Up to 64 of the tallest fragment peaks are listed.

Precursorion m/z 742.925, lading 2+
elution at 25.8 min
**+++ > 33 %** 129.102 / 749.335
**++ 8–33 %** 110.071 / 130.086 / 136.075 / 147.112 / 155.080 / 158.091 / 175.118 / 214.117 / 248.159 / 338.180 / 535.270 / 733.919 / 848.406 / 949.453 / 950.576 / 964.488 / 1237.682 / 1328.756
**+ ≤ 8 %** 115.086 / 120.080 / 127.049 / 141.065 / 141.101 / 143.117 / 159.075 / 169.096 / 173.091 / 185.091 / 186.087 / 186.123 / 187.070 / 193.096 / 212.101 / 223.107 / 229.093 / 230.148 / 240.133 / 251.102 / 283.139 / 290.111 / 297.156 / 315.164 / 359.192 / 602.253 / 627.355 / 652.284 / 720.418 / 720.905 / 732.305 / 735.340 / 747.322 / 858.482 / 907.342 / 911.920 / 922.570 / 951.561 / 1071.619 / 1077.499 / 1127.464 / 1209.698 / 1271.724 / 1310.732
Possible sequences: {"(+57.02)-VGTVGRPLIGTETK": "85%"}
Backbone bonds with an ion: 8 of 13
Residues the ladder does not order: G5-R6, P7-I9, G10-E12
Assigned peaks:
129.102 a1
130.086 y1-17
147.112 y1
186.123 a2
214.117 b2
230.148 y2-18
248.159 y2
297.156 b3-18
315.164 b3
359.192 y3-18
535.270 y5
627.355 b6
733.919 parent-18^2+
858.482 y8
950.576 b9
1071.619 y10
1237.682 b12
1271.724 y12
1310.732 y13-18
1328.756 y13

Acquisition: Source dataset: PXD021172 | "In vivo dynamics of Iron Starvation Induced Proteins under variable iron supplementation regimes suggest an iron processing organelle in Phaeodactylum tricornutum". Sample source (organism): Phaeodactylum tricornutum. Conditions of this sample: material: cells. Proteins were proteolysed with trypsin. Acquisition instrument: Q Exactive Plus.